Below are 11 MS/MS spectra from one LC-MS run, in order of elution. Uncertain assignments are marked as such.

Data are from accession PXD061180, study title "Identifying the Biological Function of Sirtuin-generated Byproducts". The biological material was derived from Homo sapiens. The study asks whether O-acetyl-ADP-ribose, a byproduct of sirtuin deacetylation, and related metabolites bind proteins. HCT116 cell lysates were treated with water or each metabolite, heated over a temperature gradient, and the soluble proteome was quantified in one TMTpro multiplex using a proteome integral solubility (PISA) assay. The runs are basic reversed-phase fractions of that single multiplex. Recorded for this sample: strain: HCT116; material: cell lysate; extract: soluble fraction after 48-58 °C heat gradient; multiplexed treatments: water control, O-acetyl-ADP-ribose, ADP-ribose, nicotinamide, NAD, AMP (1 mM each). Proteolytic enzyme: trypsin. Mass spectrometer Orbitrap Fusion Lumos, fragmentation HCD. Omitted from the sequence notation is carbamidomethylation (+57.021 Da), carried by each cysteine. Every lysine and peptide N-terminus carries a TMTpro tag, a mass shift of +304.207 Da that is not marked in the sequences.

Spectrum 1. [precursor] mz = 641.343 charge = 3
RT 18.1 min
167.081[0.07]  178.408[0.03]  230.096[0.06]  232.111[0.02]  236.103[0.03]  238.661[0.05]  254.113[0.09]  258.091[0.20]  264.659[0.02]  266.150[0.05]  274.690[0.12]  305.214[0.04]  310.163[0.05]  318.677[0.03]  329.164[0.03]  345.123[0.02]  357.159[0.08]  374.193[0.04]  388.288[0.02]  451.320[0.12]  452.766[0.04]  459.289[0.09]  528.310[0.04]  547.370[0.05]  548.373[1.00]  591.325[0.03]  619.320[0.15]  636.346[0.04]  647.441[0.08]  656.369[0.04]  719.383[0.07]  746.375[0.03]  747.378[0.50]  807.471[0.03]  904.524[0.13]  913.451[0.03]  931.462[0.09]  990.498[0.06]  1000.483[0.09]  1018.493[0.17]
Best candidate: PGCQPSSPCVPK, probability 0.99
Chemical formula: C70[13C]14H138N18[15N]4O24S2 | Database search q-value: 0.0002 | Taxon: Homo sapiens
Labelled peaks:
451.32 → y1
548.37 → y2
274.69 → y2^2+
647.44 → y3
807.47 → y4
904.52 → y5
452.77 → y5^2+
459.29 → b2
619.32 → b3
747.38 → b4
931.46 → b6
1018.49 → b7
913.45 → b6-18
1000.48 → b7-18
591.33 → a3
719.38 → a4
990.50 → a7
230.10 → PC-28 internal
258.09 → PC internal
345.12 → SPC internal
357.16 → PCV internal
305.21 → tag ion

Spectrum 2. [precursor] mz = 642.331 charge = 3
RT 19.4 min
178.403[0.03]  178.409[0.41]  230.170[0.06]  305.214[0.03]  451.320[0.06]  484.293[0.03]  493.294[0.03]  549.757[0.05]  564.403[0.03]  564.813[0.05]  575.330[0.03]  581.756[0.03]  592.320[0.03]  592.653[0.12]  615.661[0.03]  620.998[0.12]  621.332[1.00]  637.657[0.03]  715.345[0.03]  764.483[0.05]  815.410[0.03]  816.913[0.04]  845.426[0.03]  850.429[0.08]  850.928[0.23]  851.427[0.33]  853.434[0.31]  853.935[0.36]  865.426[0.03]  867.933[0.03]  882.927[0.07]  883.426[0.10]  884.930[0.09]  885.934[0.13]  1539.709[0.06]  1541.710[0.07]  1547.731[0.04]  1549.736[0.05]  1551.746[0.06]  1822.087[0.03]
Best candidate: SEM(ox)EVQDAELK, carrying a sodium ion in place of a proton (+21.982 Da) at an undetermined site, probability 0.35
Labelled peaks:
451.32 → y1
564.40 → y2
764.48 → y4
564.81 → y7^2+
493.29 → a2
621.00 → p-64^3+
305.21 → tag ion

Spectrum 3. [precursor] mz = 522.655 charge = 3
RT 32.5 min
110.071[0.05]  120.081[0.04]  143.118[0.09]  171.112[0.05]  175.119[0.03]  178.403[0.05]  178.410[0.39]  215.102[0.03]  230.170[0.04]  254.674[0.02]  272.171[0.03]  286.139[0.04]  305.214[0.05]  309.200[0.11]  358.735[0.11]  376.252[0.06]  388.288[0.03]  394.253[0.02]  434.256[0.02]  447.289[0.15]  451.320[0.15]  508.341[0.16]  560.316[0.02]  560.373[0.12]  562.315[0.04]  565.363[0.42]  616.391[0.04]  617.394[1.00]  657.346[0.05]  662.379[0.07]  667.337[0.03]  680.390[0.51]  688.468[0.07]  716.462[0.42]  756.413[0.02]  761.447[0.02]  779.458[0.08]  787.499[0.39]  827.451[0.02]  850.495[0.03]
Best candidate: AALGVAVDGGK, probability 0.99
Chemical formula: C57[13C]14H122N14[15N]4O20 | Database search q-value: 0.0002 | Taxon: Homo sapiens
Labelled peaks:
451.32 → y1
508.34 → y2
254.67 → y2^2+
565.36 → y3
680.39 → y4
779.46 → y5
850.50 → y6
376.25 → b1
447.29 → b2
560.37 → b3
617.39 → b4
716.46 → b5
787.50 → b6
662.38 → y4-18
761.45 → y5-18
688.47 → a5
143.12 → LG-28 internal
171.11 → LG internal
215.10 → VD internal
286.14 → AVD internal
305.21 → tag ion

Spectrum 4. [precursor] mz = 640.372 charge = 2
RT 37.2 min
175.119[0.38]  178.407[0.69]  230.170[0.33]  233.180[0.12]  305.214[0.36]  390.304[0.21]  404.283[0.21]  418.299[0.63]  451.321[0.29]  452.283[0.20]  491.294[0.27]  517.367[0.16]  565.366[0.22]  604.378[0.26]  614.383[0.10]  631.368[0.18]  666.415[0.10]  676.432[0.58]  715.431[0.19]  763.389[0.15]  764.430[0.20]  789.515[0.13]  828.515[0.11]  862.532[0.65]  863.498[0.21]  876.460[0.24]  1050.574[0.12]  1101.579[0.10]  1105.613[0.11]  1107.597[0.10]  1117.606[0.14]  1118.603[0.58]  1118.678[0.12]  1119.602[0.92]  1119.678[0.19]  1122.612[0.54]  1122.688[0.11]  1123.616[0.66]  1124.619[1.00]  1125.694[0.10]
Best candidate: VLSCVIER, probability 0.75
Labelled peaks:
175.12 → y1
876.46 → y7
404.28 → b1
517.37 → b2
764.43 → b4
863.50 → b5
631.37 → p-18^2+
305.21 → tag ion

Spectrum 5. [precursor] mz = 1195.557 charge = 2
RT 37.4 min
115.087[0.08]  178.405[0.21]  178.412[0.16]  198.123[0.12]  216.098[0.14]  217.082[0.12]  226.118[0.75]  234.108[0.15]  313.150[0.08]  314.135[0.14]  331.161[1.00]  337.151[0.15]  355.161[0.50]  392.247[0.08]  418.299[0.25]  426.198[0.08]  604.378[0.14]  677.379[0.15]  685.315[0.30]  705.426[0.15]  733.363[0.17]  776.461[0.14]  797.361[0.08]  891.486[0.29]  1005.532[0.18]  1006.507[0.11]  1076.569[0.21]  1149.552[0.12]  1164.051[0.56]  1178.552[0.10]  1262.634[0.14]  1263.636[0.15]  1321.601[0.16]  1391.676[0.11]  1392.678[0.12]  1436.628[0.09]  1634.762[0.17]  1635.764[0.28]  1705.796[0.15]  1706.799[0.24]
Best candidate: LWTADNAGEEGGEAPQEPQS, probability 0.99
Chemical formula: C95[13C]7H153N25[15N]2O39 | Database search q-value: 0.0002 | Taxon: Homo sapiens
Labelled peaks:
234.11 → y2
331.16 → y3
685.32 → y6
418.30 → b1
604.38 → b2
705.43 → b3
776.46 → b4
891.49 → b5
1005.53 → b6
1076.57 → b7
1262.63 → b9
1391.68 → b10
1634.76 → b13
1705.80 → b14
216.10 → y2-18
217.08 → y2-17
313.15 → y3-18
314.14 → y3-17
198.12 → PQ-28 internal
226.12 → PQ internal
337.15 → PQE-18 internal
355.16 → PQE internal
426.20 → EAPQ internal
1263.64 → b9 M+1
1392.68 → b10 M+1
1635.76 → b13 M+1
1706.80 → b14 M+1

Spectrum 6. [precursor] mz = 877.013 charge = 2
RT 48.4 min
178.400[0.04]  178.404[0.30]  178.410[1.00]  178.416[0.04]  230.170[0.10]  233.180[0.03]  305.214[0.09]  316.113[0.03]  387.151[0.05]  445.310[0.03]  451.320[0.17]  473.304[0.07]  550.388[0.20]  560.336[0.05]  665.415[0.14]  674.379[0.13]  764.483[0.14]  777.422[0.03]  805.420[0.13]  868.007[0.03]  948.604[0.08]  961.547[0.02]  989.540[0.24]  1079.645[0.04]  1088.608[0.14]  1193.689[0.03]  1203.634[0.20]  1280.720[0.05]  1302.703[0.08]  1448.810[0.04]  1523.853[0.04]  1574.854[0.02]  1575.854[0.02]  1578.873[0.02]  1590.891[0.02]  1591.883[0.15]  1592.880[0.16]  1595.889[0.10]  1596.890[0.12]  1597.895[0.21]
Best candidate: PASNMAIVDVK, probability 0.99
Chemical formula: C65[13C]14H135N15[15N]4O22S | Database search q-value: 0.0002 | Taxon: Bos taurus
Labelled peaks:
451.32 → y1
550.39 → y2
665.42 → y3
764.48 → y4
948.60 → y6
1079.65 → y7
1193.69 → y8
1280.72 → y9
473.30 → b2
560.34 → b3
674.38 → b4
805.42 → b5
989.54 → b7
1088.61 → b8
1203.63 → b9
1302.70 → b10
445.31 → a2
777.42 → a5
961.55 → a7
868.01 → p-18^2+
305.21 → tag ion

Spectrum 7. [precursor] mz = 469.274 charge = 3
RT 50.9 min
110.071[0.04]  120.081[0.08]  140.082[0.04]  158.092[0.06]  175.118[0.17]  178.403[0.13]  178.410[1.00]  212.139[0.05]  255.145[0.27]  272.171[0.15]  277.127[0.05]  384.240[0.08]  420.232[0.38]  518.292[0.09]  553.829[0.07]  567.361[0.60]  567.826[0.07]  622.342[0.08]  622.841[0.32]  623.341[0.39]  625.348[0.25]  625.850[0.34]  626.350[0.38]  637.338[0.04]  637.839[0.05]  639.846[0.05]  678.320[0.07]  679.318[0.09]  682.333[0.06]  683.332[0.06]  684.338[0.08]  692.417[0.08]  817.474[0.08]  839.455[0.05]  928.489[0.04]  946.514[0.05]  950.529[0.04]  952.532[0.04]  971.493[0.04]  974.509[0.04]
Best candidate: IGGGIDVPVPR with a sodium ion in place of a proton (+21.982 Da); the site is not settled, probability 0.40
Labelled peaks:
175.12 → y1
272.17 → y2
567.36 → y5
839.46 → b6
158.09 → y1-17
255.15 → y2-17
971.49 → y10-17

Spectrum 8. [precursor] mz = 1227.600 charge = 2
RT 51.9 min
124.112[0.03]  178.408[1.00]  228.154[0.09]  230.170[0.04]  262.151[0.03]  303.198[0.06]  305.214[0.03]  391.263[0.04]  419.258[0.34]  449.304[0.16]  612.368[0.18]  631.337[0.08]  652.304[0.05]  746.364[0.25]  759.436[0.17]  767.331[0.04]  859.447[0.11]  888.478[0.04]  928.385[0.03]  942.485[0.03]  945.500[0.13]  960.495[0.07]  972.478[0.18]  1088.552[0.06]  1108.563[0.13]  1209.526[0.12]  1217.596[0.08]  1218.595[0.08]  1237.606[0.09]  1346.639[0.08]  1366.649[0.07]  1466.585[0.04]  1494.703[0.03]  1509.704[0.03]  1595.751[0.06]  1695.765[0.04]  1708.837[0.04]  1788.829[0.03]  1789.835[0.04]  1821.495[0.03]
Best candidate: NPDDITQEECGEFYK selected as M+1, probability 0.99
Chemical formula: C94[13C]14H163N21[15N]4O37S | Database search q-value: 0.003 | Taxon: Homo sapiens
Labelled peaks:
419.26 → b1
631.34 → b3
746.36 → b4
859.45 → b5
960.50 → b6
1088.55 → b7
1217.60 → b8
1346.64 → b9
942.49 → b6-18
391.26 → a1
305.21 → tag ion
1218.60 → b8 M+1

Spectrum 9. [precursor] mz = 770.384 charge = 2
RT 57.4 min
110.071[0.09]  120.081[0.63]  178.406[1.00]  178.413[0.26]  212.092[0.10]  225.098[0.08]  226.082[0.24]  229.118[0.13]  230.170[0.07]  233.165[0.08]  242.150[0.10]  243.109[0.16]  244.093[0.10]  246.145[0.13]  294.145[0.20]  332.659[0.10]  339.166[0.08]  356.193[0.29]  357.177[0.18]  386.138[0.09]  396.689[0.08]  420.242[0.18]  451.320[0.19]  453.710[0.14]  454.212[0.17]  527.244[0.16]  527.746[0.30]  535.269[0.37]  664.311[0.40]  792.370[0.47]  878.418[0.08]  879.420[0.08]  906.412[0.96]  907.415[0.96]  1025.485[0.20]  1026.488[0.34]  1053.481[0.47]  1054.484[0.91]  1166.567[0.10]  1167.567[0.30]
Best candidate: DDEQNFIQNL, probability 0.99
Chemical formula: C60[13C]7H103N15[15N]2O24 | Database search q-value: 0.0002 | Taxon: Homo sapiens
Labelled peaks:
246.15 → y2
420.24 → b1
535.27 → b2
664.31 → b3
792.37 → b4
906.41 → b5
1053.48 → b6
1166.57 → b7
229.12 → y2-17
356.19 → y3-18
357.18 → y3-17
878.42 → a5
1025.49 → a6
120.08 → imm(F)
879.42 → a5 M+1
907.42 → b5 M+1

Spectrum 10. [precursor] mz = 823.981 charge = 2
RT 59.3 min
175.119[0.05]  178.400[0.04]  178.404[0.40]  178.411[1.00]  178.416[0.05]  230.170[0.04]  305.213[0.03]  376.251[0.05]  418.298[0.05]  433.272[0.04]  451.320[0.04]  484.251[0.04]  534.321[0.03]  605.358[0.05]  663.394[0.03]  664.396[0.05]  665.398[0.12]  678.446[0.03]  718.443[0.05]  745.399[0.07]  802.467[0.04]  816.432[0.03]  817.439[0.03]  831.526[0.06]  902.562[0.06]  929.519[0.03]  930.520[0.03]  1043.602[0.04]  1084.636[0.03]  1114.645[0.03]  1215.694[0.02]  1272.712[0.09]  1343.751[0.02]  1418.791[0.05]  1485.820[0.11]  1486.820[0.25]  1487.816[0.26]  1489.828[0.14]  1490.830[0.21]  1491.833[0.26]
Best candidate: AGTALLAPFPTQR, probability 0.90
Chemical formula: C69[13C]7H124N18[15N]2O20 | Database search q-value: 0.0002 | Taxon: Homo sapiens
Labelled peaks:
175.12 → y1
745.40 → y6
816.43 → y7
929.52 → y8
376.25 → b1
433.27 → b2
534.32 → b3
605.36 → b4
718.44 → b5
831.53 → b6
902.56 → b7
484.25 → y4-17
305.21 → tag ion
930.52 → y8 M+1

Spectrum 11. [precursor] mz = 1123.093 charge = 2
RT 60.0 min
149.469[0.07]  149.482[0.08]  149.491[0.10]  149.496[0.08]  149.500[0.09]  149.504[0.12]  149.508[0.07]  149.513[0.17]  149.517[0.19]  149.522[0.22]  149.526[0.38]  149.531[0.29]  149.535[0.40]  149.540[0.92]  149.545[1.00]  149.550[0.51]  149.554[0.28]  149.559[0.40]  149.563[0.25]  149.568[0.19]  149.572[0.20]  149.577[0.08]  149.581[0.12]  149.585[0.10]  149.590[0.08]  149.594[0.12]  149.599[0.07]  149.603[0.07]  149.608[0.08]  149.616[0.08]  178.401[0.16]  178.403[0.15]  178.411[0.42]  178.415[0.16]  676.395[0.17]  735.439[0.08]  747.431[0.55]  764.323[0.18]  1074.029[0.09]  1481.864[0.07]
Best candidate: NSGLAPPVTIVQPSASAGQM(ox), probability 0.50 / NSGLAPPVTIVQP(ox)SASAGQM, probability 0.05
Positional isomers that this scan does not fully resolve.
Labelled peaks (first sequence):
764.32 → y8
676.40 → b4
747.43 → b5
1481.86 → b12